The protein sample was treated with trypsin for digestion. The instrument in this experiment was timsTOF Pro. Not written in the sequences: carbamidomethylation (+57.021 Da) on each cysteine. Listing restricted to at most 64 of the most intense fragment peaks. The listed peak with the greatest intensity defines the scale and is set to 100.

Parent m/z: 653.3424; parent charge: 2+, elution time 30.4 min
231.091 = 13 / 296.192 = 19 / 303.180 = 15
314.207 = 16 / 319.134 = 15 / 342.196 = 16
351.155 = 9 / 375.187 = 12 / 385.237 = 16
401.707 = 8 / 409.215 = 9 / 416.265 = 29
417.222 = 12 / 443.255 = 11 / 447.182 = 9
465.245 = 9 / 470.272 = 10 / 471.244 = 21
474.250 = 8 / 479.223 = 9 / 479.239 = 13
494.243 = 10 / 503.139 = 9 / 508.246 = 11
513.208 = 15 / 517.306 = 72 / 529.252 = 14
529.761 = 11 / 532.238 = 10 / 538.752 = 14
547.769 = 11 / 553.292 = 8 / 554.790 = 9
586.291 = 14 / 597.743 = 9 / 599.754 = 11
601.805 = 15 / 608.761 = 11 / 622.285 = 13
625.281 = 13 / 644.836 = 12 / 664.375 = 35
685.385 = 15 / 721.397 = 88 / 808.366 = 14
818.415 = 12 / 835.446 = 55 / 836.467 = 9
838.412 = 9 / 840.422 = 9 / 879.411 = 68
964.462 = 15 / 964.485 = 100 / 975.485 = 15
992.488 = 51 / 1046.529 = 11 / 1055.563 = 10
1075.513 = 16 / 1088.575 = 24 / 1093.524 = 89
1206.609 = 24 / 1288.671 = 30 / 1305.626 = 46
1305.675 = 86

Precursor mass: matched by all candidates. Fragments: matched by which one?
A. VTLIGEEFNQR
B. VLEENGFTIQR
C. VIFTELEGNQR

VLEENGFTIQR, option B. Counting the matched b and y ions gives 7 for A, 11 for B and 5 for C.

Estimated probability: 0.99
Peaks accounted for: y8 964.485, y9 1093.524, y6 721.397, precursor 1305.675, y4 517.306, y7 835.446, y5 664.375, y3 416.265, y10 1206.609, b4 471.244, y9-H2O 1075.513, b3 342.196, a3 314.207, y2 303.180, y9-NH3++ 538.752, b6-NH3 625.281, precursor-NH3++ 644.836, y7-NH3 818.415, y7-H2O++ 409.215